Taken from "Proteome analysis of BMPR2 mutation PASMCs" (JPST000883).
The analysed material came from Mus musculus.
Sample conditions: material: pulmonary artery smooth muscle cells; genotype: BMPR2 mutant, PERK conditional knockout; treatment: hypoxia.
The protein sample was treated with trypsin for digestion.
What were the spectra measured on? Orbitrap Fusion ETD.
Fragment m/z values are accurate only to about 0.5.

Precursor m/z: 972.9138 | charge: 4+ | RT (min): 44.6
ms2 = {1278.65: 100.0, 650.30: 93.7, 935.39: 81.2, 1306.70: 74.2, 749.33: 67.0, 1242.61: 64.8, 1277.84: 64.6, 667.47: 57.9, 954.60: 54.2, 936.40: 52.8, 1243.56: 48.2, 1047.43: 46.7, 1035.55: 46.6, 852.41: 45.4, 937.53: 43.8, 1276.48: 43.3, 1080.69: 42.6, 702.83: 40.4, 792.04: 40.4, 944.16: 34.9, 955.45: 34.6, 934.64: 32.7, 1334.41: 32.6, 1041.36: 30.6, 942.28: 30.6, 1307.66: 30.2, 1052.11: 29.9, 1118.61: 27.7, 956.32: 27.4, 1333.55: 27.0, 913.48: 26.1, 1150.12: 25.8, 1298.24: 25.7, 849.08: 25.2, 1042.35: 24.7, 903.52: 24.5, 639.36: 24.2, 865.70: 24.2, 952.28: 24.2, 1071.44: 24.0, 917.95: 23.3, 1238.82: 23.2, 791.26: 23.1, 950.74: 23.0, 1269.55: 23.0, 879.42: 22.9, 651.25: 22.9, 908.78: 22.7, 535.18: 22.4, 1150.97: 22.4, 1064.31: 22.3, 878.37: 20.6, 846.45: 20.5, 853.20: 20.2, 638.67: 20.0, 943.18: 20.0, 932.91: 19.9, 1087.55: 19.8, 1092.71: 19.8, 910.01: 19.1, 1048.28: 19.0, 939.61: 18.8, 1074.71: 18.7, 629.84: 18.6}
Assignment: KVDVDEYDENKFVDEEDGGDGQAGPDEGEVDSC[+57.0215]LR isolated at M+1 [0.90]
Modifications: carbamidomethylation on C33
Calculated mass: 3886.6235 Da
Matched intensity: 48%
Measured neutral mass: 3887.626 Da (M+1 peak)
Order not shown by the fragments: K1-V13, E16-D17, G21-Q22, P25-D26, S32-L34
Labelled peaks:
y4 535.18
y5 650.30
y5 iso1 651.25
y12^2+ 667.47
y13^2+ 702.83
y6 749.33
b13^2+ 791.26
b14^2+ 849.08
y7 878.37
b15^2+ 913.48
y8 935.39
y8 iso1 936.40
b26^3+ 942.28
b17^2+ 1035.55
b29^3+ or y9-NH3 1047.43
y9 or b18^2+ 1064.31
b19^2+ 1092.71
b31^3+ 1118.61
b20^2+ 1150.12
b34^3+ 1238.82
b22^2+ 1242.61
y11 1276.48
b23^2+ 1277.84
b24^2+ 1306.70
y12 1333.55